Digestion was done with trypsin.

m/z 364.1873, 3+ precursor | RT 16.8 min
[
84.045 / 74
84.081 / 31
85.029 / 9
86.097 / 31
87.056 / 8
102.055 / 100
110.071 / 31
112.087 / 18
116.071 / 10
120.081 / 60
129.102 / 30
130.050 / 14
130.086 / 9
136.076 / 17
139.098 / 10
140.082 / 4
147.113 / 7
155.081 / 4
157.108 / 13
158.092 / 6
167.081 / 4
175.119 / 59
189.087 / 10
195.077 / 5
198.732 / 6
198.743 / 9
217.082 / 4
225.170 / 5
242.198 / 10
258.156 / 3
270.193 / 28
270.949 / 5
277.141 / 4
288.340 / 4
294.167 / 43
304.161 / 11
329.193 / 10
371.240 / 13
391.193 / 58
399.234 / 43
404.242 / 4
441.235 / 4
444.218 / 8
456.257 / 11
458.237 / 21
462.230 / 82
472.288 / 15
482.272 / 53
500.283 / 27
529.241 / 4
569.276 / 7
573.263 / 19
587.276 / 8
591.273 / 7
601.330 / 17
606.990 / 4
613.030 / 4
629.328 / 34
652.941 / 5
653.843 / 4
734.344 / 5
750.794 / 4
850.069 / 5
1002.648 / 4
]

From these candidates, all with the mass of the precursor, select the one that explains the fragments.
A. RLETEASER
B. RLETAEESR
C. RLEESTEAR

A: RLETEASER. The number of matched b and y ions is 9 for A, 6 for B and 3 for C.

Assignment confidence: confident, 99%
Peak labels: imm E (102.055), y4 (462.230), imm E-18 (84.045), y1 (175.119), y3 (391.193), b4-18 (482.272), b3 (399.234), b5 (629.328), imm L/I (86.097), b2 (270.193), b4 (500.283), y5-18 (573.263), imm R-17 (112.087), a5 (601.330), a4 (472.288), a3 (371.240), y1-18 (157.108), y2 (304.161), a2 (242.198), internal-SE-28 (189.087), y4-18 (444.218), y5 (591.273), y1-17 (158.092), internal-SE (217.082)